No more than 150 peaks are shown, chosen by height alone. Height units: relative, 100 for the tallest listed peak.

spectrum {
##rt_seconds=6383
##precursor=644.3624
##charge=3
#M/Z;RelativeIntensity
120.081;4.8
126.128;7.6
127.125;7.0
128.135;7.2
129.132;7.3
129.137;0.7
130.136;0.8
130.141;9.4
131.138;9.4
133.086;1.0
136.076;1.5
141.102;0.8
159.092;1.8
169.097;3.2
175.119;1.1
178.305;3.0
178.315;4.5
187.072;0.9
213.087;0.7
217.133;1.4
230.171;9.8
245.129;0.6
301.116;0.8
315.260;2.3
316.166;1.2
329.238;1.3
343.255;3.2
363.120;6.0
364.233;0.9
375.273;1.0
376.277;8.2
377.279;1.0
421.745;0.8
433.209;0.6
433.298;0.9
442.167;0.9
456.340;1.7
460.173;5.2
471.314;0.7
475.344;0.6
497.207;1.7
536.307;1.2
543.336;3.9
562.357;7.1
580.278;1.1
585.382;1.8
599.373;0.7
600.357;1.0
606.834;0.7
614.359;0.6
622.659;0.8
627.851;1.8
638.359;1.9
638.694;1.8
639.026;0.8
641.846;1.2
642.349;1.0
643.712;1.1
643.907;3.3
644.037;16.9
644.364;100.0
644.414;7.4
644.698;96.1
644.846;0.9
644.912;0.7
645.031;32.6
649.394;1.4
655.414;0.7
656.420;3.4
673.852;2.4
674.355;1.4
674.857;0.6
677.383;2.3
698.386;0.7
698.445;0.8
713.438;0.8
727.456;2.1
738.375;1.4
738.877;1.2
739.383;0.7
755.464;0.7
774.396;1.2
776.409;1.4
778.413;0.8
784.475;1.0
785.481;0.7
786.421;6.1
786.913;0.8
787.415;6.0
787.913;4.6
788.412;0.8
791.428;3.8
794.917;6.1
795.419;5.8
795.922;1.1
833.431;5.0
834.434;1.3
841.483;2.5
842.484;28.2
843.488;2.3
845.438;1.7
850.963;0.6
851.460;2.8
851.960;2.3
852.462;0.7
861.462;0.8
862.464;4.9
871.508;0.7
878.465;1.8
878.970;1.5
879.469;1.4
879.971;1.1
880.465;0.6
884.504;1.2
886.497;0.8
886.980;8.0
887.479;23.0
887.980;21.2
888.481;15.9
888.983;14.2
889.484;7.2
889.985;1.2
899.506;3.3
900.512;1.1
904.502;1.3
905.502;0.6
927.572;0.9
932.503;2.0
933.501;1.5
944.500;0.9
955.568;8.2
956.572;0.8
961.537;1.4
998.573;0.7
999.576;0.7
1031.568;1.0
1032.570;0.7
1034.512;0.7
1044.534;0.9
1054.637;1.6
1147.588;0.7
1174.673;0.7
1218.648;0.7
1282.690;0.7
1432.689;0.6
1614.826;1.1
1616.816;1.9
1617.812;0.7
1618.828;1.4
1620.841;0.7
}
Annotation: 644.364 precursor(3+), 644.698 precursor(3+) 13C, 645.031 precursor(3+) 13C2, 230.171 tag ion, 130.141 tag reporter, 131.138 tag reporter, 376.277 y1, 126.128 tag reporter, 129.132 tag reporter, 128.135 tag reporter, 127.125 tag reporter, 794.917 y11(2+), 795.419 y11(2+) 13C, 120.081 F immonium, 343.255 b1, 673.852 y9(2+), 315.260 a1, 638.359 precursor-H2O(3+), 638.694 precursor-H2O(3+) 13C, 585.382 b3, 456.340 b2, 738.375 y10(2+), 674.355 y9(2+) 13C, 649.394 y3, 738.877 y10(2+) 13C, 536.307 y2, 795.922 y11(2+) 13C2, 784.475 b5, 377.279 y1 13C, 639.026 precursor-H2O(3+) 13C2, 130.136 tag reporter, 713.438 b4, 785.481 b5 13C, 1034.512 y6, 1282.690 b9, 1218.648 y8, 129.137 tag reporter, 739.383 y10(2+) 13C2, 674.857 y9(2+) 13C2
Call: [TMT6plex]-IIEQAIFSELC[Carbamidomethyl]K[TMT6plex] + a sodium ion in place of a proton (+21.982 Da) (site open) (90%)
Measured neutral mass: 1930.065 Da

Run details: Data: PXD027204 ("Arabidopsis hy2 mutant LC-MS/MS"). Sample species: Arabidopsis thaliana. Conditions of this sample: strain: Col-4; material: seedlings; genotype: wild type; medium: half-strength Murashige and Skoog, 1% sucrose, agar; fraction: 5. Proteins were cut into peptides with trypsin. How were the spectra acquired? On Orbitrap Fusion Lumos, using HCD.